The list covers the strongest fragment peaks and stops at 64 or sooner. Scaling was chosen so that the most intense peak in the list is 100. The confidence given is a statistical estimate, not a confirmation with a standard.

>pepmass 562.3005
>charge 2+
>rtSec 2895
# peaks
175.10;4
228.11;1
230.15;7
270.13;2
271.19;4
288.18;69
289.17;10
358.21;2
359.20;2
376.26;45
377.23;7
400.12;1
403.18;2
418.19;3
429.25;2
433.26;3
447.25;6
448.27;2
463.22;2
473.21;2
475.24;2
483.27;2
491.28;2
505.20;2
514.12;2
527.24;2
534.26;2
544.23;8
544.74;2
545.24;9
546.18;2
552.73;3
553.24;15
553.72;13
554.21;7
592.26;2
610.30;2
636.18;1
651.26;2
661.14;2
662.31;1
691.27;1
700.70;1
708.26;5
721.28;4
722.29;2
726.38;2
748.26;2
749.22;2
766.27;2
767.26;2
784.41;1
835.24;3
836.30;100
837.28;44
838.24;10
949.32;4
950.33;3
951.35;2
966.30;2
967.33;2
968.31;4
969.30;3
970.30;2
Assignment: [TMT6plex]-QAYEDLR - 0.80 or [TMT6plex]-QAYEDIR - 0.15
Precursor neutral mass: 1122.586 Da
Explained peaks (top candidate):
m/z 175.10: y_1
m/z 271.19: y_2-NH3
m/z 288.18: y_2
m/z 358.21: b_1
m/z 553.24: precursor-H2O^2
m/z 721.28: b_4
m/z 722.29: b_4 M+1
m/z 766.27: y_6
m/z 836.30: b_5
m/z 837.28: b_5 M+1
m/z 949.32: b_6
m/z 950.33: b_6 M+1

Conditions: Organisms in this study: Homo sapiens and Bos taurus. Conditions of this sample: strain: MM.1S; material: cells. Proteolysis: trypsin. The mass spectrometer used was Orbitrap Fusion Lumos, with CID as the fragmentation method. MS2 resolution: low (0.5 m/z tolerance).